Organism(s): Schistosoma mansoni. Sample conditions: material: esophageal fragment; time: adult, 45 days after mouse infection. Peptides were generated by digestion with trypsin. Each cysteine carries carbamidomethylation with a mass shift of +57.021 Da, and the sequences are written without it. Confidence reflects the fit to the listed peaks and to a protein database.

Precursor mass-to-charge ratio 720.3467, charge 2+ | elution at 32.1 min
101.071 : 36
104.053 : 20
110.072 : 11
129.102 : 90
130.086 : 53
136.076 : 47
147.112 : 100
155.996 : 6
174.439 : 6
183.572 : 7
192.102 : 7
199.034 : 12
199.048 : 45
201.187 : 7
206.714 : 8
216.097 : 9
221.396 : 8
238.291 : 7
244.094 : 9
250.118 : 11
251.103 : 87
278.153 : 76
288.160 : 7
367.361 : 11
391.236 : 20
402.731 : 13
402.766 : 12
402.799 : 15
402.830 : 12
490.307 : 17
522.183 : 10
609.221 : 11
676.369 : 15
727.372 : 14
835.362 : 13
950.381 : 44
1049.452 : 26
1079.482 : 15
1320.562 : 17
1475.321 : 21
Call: DYQDNKADVIMK (0.99)
PTMs: none | Elemental formula: C61H98N16O22S | Monoisotopic mass: 1438.6762 Da | Explained intensity: 72% | Protein: Eukaryotic translation initiation factor 4C (G4VMA1) | Position in protein: 83-94
Ions assigned: 147.112 (y1); 129.102 (y1-H2O); 251.103 (a2); 278.153 (y2); 130.086 (y1-NH3); 136.076 (Y immonium); 950.381 (b8); 101.071 (Q immonium); 1049.452 (b9); 104.053 (M immonium); 391.236 (y3); 490.307 (y4); 676.369 (y6); 835.362 (b7); 402.731 (y7++); 522.183 (b4); 216.097 (QD-CO internal); 244.094 (QD internal)